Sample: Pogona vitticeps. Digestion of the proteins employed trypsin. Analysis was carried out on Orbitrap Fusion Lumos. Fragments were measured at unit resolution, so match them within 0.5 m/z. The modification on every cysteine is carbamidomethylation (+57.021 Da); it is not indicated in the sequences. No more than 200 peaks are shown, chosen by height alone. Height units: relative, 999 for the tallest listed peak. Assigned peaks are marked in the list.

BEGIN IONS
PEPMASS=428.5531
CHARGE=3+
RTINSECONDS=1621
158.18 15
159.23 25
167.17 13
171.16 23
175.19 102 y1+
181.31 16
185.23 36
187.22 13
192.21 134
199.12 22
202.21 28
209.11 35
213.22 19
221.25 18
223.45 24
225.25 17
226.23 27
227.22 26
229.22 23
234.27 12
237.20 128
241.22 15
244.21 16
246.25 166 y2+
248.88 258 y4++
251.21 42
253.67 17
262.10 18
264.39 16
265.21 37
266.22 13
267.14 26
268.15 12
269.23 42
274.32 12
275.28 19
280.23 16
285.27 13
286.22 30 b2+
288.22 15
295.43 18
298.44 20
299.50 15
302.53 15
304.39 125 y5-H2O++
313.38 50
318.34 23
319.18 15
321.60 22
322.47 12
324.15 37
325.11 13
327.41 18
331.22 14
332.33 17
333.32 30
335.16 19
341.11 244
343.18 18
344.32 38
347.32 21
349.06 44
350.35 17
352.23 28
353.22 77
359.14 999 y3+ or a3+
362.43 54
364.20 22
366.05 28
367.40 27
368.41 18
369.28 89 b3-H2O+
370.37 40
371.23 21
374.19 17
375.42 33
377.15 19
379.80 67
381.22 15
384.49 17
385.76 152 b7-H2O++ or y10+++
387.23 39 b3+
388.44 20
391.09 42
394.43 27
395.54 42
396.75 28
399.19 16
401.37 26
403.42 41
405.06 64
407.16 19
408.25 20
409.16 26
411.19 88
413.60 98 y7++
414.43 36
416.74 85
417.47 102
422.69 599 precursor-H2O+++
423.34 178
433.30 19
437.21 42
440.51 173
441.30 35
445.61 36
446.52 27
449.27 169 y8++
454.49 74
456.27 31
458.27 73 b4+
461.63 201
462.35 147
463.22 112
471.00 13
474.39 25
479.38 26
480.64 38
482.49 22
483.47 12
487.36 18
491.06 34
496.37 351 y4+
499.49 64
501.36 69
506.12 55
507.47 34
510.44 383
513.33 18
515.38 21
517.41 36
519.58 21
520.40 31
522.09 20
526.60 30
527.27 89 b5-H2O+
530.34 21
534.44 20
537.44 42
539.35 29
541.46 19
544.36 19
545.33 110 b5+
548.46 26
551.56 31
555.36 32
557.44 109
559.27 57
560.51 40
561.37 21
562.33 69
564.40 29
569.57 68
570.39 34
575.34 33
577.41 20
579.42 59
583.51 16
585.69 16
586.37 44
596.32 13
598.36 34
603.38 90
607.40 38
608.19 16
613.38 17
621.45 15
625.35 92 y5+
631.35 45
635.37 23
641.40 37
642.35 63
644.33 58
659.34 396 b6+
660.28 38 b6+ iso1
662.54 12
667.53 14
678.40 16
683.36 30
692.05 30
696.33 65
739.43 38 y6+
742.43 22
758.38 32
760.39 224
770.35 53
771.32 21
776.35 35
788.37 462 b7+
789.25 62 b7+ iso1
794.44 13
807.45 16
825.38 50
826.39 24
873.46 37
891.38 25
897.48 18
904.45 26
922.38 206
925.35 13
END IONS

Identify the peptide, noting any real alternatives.
ERTASNEHLAR
Posterior probability: 99%

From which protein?
MICOS complex subunit MIC19 isoform X1 (CHCHD3, A0A6J0UCK6), residues 150 to 160.

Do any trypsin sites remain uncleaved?
Count: 1. Location: after R2.